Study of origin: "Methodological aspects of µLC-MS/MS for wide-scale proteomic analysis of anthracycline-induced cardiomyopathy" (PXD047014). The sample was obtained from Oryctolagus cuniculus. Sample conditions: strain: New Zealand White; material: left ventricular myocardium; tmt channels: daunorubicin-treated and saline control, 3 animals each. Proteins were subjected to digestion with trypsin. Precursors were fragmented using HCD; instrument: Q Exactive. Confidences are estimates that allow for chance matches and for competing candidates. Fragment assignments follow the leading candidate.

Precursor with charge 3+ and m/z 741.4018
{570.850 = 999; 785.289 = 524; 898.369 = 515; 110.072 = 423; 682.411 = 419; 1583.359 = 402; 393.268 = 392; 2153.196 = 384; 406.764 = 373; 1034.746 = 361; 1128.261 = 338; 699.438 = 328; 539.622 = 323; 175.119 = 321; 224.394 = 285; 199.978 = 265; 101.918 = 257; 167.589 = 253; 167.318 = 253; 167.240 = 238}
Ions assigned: 175.119: y1 | 785.289: y7 | 898.369: y8 | 699.438: b4 | 406.764: b5++ | 570.850: b9++ | 682.411: b4-NH3
Hits: {"[+229.1629]-RLEAIISGAALLADSSC[+45.9877]TR": 0.90}
Modifications: a TMT 6/10/11-plex tag on the N-terminus and methylthio (MMTS) blocking on C17 | Error: +3.3 ppm | Explained intensity: 45% | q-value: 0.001